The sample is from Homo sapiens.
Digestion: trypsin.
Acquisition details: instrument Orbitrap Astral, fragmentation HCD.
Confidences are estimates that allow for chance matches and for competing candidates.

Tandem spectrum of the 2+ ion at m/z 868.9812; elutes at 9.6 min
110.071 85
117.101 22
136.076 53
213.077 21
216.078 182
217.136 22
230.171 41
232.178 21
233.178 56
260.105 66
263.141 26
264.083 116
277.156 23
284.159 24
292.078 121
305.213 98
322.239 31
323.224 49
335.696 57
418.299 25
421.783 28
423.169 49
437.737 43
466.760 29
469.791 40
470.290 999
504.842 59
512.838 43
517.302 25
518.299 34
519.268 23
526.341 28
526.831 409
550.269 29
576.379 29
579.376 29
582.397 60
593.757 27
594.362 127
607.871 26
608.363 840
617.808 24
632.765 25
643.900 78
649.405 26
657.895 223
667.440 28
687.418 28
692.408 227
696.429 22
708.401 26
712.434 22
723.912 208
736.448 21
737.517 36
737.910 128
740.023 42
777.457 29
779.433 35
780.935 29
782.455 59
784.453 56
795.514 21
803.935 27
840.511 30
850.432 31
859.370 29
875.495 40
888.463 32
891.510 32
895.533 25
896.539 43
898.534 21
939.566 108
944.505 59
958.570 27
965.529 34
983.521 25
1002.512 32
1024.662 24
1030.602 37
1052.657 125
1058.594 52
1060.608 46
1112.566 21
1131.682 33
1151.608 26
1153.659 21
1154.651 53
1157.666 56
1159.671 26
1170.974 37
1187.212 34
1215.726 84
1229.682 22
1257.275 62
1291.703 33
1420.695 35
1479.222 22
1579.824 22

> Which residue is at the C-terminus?
Leucine or isoleucine, L/I.

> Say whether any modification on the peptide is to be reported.
Yes. Modification(s): a TMTpro tag on the N-terminus, a TMTpro tag on K1 and carbamidomethylation on C7.

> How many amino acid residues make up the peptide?
Peptide length = 9 residues.

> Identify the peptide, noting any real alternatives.
(tmtpro)-K(tmtpro)SDIYVC(cam)MI
Chance of being right: 0.98

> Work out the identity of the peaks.
Imm-Y = 136.08, y2 = 263.14, tag ion = 305.21, y3 = 423.17, b4(2+) = 526.83, b5(2+) = 608.36, b6(2+) = 657.90, b1 = 737.52, b7(2+) = 737.91, b3 = 939.57, a4 = 1024.66, b4 = 1052.66, b5 = 1215.73